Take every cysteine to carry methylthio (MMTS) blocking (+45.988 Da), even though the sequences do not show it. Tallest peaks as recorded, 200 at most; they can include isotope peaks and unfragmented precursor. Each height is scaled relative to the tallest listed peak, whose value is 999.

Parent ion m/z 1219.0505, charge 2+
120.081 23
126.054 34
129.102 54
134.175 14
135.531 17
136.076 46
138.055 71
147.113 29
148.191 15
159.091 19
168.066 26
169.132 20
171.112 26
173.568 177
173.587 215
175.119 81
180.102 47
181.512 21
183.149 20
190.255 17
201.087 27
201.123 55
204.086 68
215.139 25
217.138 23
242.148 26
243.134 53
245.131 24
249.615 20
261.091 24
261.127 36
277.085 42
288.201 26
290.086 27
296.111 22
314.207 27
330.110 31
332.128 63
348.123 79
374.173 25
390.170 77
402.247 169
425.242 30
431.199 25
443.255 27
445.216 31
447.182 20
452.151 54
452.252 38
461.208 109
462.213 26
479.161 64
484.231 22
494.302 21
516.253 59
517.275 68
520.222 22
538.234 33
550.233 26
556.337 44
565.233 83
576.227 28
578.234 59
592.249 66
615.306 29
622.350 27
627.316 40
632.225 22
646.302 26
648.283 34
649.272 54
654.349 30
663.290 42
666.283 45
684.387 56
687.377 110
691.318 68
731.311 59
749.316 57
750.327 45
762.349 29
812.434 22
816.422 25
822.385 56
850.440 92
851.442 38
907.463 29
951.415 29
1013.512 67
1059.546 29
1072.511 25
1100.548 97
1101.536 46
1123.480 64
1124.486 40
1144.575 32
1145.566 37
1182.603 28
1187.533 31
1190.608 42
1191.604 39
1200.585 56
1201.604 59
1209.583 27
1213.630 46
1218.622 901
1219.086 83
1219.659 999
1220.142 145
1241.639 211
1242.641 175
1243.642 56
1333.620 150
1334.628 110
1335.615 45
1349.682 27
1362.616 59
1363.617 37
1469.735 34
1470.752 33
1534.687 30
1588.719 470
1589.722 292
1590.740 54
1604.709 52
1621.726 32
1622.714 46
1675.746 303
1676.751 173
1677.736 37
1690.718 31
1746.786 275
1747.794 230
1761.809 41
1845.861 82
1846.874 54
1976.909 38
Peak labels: y1 +R (175.119), y2 +I (288.201), y3 +N (402.247), y4 +D (517.275), y6 +GL (687.377), y7 +Y (850.440), y8 +Y (1013.512), y9 +S (1100.548), y10 +L (1213.630), y11 +C (1362.616), y13 +PE (1588.719), y14 +S (1675.746), y15 +A (1746.786), y16 +V (1845.861), y17 +M (1976.909), b2 +IM[Oxidation] (261.127), b3 +E (390.170), b4 +A (461.208), b5 +M (592.249), b6 +V (691.318), b7 +A (762.349), b6-CH4SO (627.316), int. M[Oxidation]EA-H2O (330.110), int. EAM (332.128), int. M[Oxidation]EA (348.123), int. EAMV (431.199), int. M[Oxidation]EAM (479.161), Imm-Y (136.076), b4 isotope (462.213), y7 isotope (851.442), y11 isotope (1363.617), y13 isotope (1589.722), y14 isotope (1676.751), y15 isotope (1747.794), y16 isotope (1846.874)
Best candidate: IM[Oxidation]EAMVASPECLSYYGLDNIR, probability 95%
Monoisotopic mass: 2436.0834 Da; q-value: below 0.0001

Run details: Biological source: Mus musculus. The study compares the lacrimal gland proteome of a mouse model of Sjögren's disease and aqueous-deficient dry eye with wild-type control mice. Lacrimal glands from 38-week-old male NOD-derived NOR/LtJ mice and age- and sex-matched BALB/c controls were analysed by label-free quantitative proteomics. Sample details: material: lacrimal gland; strain: NOR/LtJ (NOD-derived); health: Sjögren's disease model (dry eye); time: 38 weeks of age; extract: urea lysate, S-Trap tryptic digest. The proteins were cleaved with trypsin. MS2 spectra: HCD, acquired on Orbitrap Fusion ETD.